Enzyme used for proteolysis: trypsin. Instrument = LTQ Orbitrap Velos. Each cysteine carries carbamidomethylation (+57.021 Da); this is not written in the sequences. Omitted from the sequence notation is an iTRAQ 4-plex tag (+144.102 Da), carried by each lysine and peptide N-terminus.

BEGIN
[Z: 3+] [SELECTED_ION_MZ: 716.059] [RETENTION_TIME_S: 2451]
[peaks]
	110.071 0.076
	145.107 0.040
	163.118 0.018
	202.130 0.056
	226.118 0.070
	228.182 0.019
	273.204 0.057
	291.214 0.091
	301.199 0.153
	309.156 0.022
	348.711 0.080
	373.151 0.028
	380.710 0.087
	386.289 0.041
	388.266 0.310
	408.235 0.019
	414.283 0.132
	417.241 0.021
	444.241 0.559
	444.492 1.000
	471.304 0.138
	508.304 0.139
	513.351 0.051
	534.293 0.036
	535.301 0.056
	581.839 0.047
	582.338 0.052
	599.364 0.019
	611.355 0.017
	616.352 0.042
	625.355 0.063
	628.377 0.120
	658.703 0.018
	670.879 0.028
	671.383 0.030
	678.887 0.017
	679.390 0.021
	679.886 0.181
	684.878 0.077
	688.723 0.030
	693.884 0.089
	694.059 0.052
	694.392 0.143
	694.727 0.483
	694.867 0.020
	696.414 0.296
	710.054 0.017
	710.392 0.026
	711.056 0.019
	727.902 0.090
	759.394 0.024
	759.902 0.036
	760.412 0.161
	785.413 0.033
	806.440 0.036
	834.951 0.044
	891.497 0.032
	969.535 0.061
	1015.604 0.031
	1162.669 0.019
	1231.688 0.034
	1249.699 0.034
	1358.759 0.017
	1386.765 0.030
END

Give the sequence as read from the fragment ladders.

Precursor (3+) at m/z 716.059: neutral mass 2145.155 Da.

y ladder as read from the C-terminus, with water plus a proton (19.018) as the base:
y1 291.214: +272.196 = K(+144.10)
y2 388.266: +97.052 = P
y3 535.301: +147.035 = M(+15.99)
y5 760.412: +225.111 = a gap that could be P + Q
The last y ion falls 1385.75 short of MH+, which corresponds to a stretch that the mass alone does not identify

Starting from a proton (1.007), the b series reads from the N-terminus:
b1 202.130: +201.123 = G with the terminal +144.10
b2 301.199: +99.069 = V
b3 414.283: +113.084 = L/I
b4 513.351: +99.068 = V
b5 628.377: +115.026 = D
b7 1015.604: +387.227 = a gap that could be D + K(+144.10)
b8 1162.669: +147.065 = F
b9 1249.699: +87.030 = S
b10 1386.765: +137.066 = H

So far the sequence reads GVLVD<gap 387.227>FSH<gap 225.111>M(ox)PK, with masses in place of the unread parts. Each L may be isoleucine.

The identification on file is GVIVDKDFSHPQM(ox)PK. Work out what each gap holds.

387.227 = K(itraq4)D (calculated 387.224)
225.111 = PQ (calculated 225.111)
Calculated mass 2145.162 Da; observed 2145.155 Da.

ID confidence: confident, 99%
Marked peaks: 110.071 = imm(H) | 145.107 = whole tag | 202.130 = b(1) | 273.204 = a(2) | 291.214 = y(1) | 301.199 = b(2) | 348.711 = y(5)-CH4SO++ | 373.151 = internal PQM(ox) | 380.710 = y(5)++ | 386.289 = a(3) | 388.266 = y(2) | 414.283 = b(3) | 471.304 = y(3)-CH4SO | 508.304 = b(7)++ | 513.351 = b(4) | 535.301 = y(3) | 581.839 = b(8)++ | 582.338 = b(8)++ isotope | 599.364 = y(4)-CH4SO | 616.352 = b(9)-H2O++ | 625.355 = b(9)++ | 628.377 = b(5) | 684.878 = b(10)-H2O++ | 693.884 = b(10)++ | 694.392 = b(10)++ isotope | 694.727 = p-CH4SO+++ | 696.414 = y(5)-CH4SO | 710.054 = p-H2O+++ | 710.392 = p-H2O+++ isotope | 727.902 = y(10)-CH4SO++ | 759.902 = y(10)++ | 760.412 = y(5) | 806.440 = b(12)++ | 1015.604 = b(7) | 1162.669 = b(8) | 1231.688 = b(9)-H2O | 1249.699 = b(9) | 1358.759 = a(10) | 1386.765 = b(10)